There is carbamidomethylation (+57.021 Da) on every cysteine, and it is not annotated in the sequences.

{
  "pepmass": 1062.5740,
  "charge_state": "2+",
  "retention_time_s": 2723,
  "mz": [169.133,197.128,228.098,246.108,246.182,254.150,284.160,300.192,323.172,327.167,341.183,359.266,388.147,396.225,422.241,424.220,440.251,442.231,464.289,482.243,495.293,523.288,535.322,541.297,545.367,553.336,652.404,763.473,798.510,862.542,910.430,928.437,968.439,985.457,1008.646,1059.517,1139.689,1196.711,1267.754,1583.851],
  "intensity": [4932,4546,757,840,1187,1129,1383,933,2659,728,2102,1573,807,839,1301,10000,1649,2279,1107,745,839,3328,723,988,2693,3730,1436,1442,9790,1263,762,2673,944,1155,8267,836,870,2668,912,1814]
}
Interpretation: (+26.02)-AVSGTVSDNAGMPLPGVSVLVK
Match probability: 90%
Other candidates: none close
PTMs: an acetaldehyde adduct on the N-terminus
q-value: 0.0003
Protein: SusC-like TonB-dependent receptor (Fjoh_0403, A5FMY7)
Residues: 26-47
Taxon: Flavobacterium johnsoniae
Residues the ladder does not order: A1-V2, S7-N9, P13-L14, P15-V17, S18-V19, V21-K22
Annotation: b5-H2O (424.220); y8 (798.510); y10 (1008.646); a2 (169.133); b2 (197.128); internal-PGVSVL (553.336); b6-H2O (523.288); y5 (545.367); b10 (928.437); y12 (1196.711); b4-H2O (323.172); b5 (442.231); b4 (341.183); y16 (1583.851); internal-PGVSV (440.251); y3 (359.266); b3 (284.160); y2 (246.182); b11 (985.457); internal-PGV (254.150); internal-PLPGV (464.289); b6 (541.297); b11-NH3 (968.439); internal-SVL (300.192); y13 (1267.754); y11 (1139.689); internal-SGT (246.108); internal-SDNA (388.147); b10-H2O (910.430); internal-SGT-H2O (228.098)

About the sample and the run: Organism of origin: Flavobacterium johnsoniae UW101. Protein cleavage by trypsin. Acquisition was done on Orbitrap Fusion Lumos.